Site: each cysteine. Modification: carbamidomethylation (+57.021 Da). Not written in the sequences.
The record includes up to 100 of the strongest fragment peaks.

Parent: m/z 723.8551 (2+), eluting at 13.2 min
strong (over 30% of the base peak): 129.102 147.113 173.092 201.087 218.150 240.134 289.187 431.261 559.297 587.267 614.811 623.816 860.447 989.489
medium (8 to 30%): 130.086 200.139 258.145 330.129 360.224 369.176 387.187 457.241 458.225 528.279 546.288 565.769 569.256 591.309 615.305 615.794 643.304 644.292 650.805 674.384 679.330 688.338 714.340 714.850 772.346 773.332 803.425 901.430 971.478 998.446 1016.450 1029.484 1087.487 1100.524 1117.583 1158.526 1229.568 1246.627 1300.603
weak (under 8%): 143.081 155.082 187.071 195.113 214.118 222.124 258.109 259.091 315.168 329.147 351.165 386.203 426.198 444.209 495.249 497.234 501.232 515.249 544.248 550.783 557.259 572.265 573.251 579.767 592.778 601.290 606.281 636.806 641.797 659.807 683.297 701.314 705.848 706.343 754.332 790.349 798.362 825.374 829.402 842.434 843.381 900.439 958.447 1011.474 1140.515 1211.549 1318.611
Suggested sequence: AEEKEGEKDAAAAK - 0.99
Mass error: -2.9 ppm; Explained intensity: 85%; Bond coverage: 13 of 13
Ions assigned: {"129.102": "y1-18", "130.086": "y1-17", "143.081": "internal AA", "147.113": "y1", "173.092": "a2", "187.071": "internal EG", "200.139": "y2-18", "201.087": "b2", "214.118": "internal AAA", "218.150": "y2", "240.134": "internal EK-18", "258.109": "internal DAA", "258.145": "internal EK", "259.091": "internal EE", "289.187": "y3", "315.168": "internal KEG", "329.147": "internal DAAA", "330.129": "b3", "360.224": "y4", "369.176": "internal EEK-18", "386.203": "internal KDAA", "387.187": "internal EEK", "431.261": "y5", "444.209": "internal EKEG", "458.225": "b4", "495.249": "y10^2", "528.279": "y6-18", "544.248": "b10^2", "546.288": "y6", "550.783": "y11-17^2", "559.297": "y11^2", "569.256": "b5-18", "579.767": "b11^2", "587.267": "b5", "606.281": "b12-18^2", "614.811": "y12-18^2", "615.305": "y12-17^2", "623.816": "y12^2", "641.797": "b13-18^2", "644.292": "b6", "650.805": "b13^2", "674.384": "y7", "679.330": "y13-18^2", "688.338": "y13^2", "714.850": "precursor-18^2", "773.332": "b7", "803.425": "y8", "842.434": "y9-18", "860.447": "y9", "901.430": "b8", "971.478": "y10-18", "989.489": "y10", "998.446": "b9-18", "1016.450": "b9", "1087.487": "b10", "1117.583": "y11", "1140.515": "b11-18", "1158.526": "b11", "1211.549": "b12-18", "1229.568": "b12", "1246.627": "y12", "1300.603": "b13"}

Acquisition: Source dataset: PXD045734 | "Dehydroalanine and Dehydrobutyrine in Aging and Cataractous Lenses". The biological material was derived from Homo sapiens. Digestion protease: trypsin. Spectra were recorded on Q Exactive using HCD fragmentation.